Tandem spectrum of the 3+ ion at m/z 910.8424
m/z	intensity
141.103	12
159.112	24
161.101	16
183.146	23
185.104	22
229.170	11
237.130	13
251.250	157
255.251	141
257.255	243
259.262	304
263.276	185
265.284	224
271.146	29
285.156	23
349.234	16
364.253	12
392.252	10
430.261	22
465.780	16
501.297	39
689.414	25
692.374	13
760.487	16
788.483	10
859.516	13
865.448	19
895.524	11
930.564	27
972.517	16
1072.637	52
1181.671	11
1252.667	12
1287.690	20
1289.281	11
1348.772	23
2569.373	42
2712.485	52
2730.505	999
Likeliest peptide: [TMTpro]-SPISVAAAAIYMASQASAEK[TMTpro]R
Assignment confidence: strong
Runners-up: n/a
Mods: a TMTpro tag on the N-terminus and a TMTpro tag on K20 | Formula: C107[13C]14H202N28[15N]4O36S | Monoisotopic mass: 2729.5031 Da | Mass error: +0.8 ppm | Share of listed intensity explained: 41% | Backbone bonds with an ion: 8 of 20 | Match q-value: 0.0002 | Observed mass: 2729.505 Da
Peak assignments: 364.253 a_1, 392.252 b_1, 689.414 b_4, 760.487 a_5, 788.483 b_5, 859.516 b_6, 865.448 y_13^2+, 930.564 b_7, 1072.637 b_9, 1348.772 b_11, 2730.505 precursor

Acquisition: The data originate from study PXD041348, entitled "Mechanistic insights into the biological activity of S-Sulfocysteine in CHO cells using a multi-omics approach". Taxon: Cricetulus griseus. The sample: run type: fraction series; strain: CHO-K1 GS; material: cells; extract: tryptic peptides, high pH reversed-phase fraction; fraction: fraction 4. Proteolysis: trypsin. The spectra were recorded on timsTOF Pro.